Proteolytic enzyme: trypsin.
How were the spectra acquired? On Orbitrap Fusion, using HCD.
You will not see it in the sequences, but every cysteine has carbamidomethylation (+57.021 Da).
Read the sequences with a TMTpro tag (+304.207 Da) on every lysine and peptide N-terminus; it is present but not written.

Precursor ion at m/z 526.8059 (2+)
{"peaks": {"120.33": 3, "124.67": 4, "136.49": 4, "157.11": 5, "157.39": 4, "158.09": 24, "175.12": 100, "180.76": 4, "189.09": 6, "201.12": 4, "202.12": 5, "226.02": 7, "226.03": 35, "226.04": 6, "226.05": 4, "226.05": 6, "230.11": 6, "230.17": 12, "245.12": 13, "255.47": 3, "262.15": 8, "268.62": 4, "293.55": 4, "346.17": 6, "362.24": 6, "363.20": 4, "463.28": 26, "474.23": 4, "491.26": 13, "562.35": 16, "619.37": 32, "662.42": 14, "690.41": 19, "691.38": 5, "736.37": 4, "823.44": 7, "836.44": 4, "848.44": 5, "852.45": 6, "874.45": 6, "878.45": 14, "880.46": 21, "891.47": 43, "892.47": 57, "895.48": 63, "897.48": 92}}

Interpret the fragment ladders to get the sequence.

For the precursor at m/z 526.8059 in charge state 2+, the neutral mass is 1051.597 Da.

y ladder, starting at 19.018 for water plus a proton, read from the C-terminus:
y1 175.12: +156.10 = R
y2 262.15: +87.03 = S
y3 363.20: +101.05 = T
y? 491.26: +128.06 = a gap that may be Q, or A + G (this step gives no order)
y? 691.38: +200.12 = a gap that may be L/I + S, or T + V (this step gives no order)
The last y ion falls 361.22 short of MH+, which corresponds to G with the terminal +304.21

Reading from the N-terminal end, the b series starts at a proton (1.007):
b1 362.24: +361.23 = G with the terminal +304.21
b2 463.28: +101.04 = T
b3 562.35: +99.07 = V
b4 619.37: +57.02 = G
b5 690.41: +71.04 = A
The whole peptide (MH+ - H2O) lies 344.18 above the last b ion, matching a gap of unknown composition

Match = GTVGATSR, mass (calc.) = 1051.595 Da.

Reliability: firm, 99%
Fragment matches:
175.12 → y1
262.15 → y2
363.20 → y3
491.26 → y5
691.38 → y7
362.24 → b1
463.28 → b2
562.35 → b3
619.37 → b4
690.41 → b5
157.11 → y1-H2O
158.09 → y1-NH3
245.12 → y2-NH3
346.17 → y3-NH3
474.23 → y5-NH3
662.42 → a5
230.11 → internal-GAT